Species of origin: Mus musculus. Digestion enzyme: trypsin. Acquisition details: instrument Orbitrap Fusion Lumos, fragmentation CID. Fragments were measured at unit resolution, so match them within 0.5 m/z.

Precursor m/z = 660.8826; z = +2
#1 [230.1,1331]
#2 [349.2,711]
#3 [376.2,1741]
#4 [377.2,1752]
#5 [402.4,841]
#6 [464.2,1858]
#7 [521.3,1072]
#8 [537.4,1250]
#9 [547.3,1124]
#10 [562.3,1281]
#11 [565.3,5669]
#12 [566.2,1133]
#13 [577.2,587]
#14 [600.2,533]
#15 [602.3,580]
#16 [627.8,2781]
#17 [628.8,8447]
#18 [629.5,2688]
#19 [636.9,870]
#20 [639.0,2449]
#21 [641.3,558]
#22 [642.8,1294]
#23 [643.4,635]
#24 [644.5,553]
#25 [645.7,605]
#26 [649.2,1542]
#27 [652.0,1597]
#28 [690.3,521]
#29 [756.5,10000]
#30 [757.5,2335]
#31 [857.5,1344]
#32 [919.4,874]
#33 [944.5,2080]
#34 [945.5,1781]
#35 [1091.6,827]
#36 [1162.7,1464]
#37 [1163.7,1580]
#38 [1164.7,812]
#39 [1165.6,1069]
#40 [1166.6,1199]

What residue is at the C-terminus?
Lysine (K).

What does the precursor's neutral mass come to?
Neutral mass: 1319.751 Da; formula: (m/z − 1.00728) × 2.

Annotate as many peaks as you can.
756.5 → y5
565.3 → b3
757.5 → y5 iso1
944.5 → y7
464.2 → b2
945.5 → b7
377.2 → b1
376.2 → y1
652.0 → prec-H2O++
857.5 → y6
562.3 → y3
537.4 → a3
566.2 → b3 iso1
547.3 → b3-H2O
349.2 → a1
641.3 → y4-H2O

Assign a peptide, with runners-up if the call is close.
[TMT6plex]-FSTPPGEK[TMT6plex], near certain